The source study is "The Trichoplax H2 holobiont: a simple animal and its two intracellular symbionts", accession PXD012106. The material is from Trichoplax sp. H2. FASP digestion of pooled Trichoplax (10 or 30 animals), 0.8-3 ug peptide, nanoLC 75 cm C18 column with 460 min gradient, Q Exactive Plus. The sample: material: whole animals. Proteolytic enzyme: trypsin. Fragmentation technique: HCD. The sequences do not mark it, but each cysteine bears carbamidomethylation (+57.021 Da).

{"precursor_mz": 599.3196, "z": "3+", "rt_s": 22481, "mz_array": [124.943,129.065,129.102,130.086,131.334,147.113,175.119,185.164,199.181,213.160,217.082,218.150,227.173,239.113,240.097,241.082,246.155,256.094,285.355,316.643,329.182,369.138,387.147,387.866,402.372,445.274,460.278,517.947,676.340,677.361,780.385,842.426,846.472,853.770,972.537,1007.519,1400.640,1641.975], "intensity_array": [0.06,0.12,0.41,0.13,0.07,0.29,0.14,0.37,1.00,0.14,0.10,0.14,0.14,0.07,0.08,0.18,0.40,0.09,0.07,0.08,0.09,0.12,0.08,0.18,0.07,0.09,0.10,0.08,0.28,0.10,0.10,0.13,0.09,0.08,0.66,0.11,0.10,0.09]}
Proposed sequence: ILSEHAELGGLSELEAK
Match probability: 0.99
Modified residues: none | Precursor mass error: +0.3 ppm | Bond coverage: 9 of 16 | Protein match: FERM domain-containing protein (TRIADDRAFT_19795, B3RHY4) | Protein positions: 260-276 | Neutral mass: 1794.937 Da
Marked peaks: 129.102 [y1-H2O] | 130.086 [y1-NH3] | 147.113 [y1] | 199.181 [a2] | 218.150 [y2] | 227.173 [b2] | 329.182 [y3-H2O] | 460.278 [y4] | 676.340 [y6] | 677.361 [y13^2] | 780.385 [b7] | 846.472 [y8] | 1007.519 [b10]